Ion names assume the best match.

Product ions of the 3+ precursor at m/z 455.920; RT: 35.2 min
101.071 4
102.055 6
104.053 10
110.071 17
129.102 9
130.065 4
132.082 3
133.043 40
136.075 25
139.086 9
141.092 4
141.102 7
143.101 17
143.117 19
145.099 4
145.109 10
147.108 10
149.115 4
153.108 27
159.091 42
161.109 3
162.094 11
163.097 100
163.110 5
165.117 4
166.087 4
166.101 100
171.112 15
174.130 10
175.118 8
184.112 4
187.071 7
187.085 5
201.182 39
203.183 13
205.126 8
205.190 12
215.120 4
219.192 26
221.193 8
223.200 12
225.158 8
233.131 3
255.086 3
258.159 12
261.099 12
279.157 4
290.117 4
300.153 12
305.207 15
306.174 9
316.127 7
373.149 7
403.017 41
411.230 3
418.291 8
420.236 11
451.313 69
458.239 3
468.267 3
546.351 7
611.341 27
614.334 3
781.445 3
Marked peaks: 451.313 is y1 +K(+304.21); 611.341 is y2 +C(+57.02); 306.174 is y2 2+; 781.445 is y4 +GL; 171.112 is b2 +LG; 300.153 is b3 +E; 143.117 is a2; 373.149 is internal GEW; 102.055 is imm. E; 133.043 is imm. C(cam); 159.091 is imm. W; 305.207 is cleaved tag
Peptide: LGEWVGLC(+57.02)K(+304.21)
Conf.: 98%
Elemental formula: C55[13C]7H100N15[15N]O16S; Calculated mass: 1364.7429 Da; Measured neutral mass: 1364.738 Da; Stretches of unproven order: L1-G2, W4-V5, G6-L7

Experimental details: The enzyme used for digestion was trypsin. Acquisition was done on Q Exactive.